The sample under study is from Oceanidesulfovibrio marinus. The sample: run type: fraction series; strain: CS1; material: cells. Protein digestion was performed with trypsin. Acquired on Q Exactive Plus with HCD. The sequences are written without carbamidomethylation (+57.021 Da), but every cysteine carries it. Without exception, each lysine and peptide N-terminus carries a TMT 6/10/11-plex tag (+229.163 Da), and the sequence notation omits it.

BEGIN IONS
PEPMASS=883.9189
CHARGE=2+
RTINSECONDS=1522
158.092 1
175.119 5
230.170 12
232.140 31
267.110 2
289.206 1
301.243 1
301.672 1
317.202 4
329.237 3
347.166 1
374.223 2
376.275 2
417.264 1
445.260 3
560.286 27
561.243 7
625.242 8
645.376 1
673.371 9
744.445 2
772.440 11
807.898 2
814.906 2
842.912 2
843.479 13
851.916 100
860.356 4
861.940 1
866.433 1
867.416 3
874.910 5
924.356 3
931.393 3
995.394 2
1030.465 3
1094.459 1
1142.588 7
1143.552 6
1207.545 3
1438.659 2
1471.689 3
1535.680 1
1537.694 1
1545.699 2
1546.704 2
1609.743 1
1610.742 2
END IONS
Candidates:
1. SGADIVAPSDMM[Oxidation]DGR (55%)
2. SGADIVAPSDM[Oxidation]MDGR (45%)
Same sequence; the site is what is uncertain.
Protein match: Delta-aminolevulinic acid dehydratase (hemB, A0A6P1ZKU2)
Species: Oceanidesulfovibrio marinus
Precursor neutral mass: 1765.823 Da
Fragment annotation (best match):
mz,ion
158.092,y1-NH3
175.119,y1
230.170,whole tag
232.140,y2
289.206,a1
317.202,b1
347.166,y3
374.223,b2
417.264,a3
445.260,b3
560.286,b4
561.243,y5-CH4SO
625.242,y5
645.376,a5
673.371,b5
744.445,a6
772.440,b6
843.479,b7
851.916,precursor-CH4SO 2+
860.356,y8-CH4SO
874.910,precursor-H2O 2+
924.356,y8
931.393,y9-CH4SO
995.394,y9
1030.465,y10-CH4SO
1094.459,y10
1142.588,b10
1143.552,y11-CH4SO
1207.545,y11
1471.689,b13-CH4SO
1535.680,b13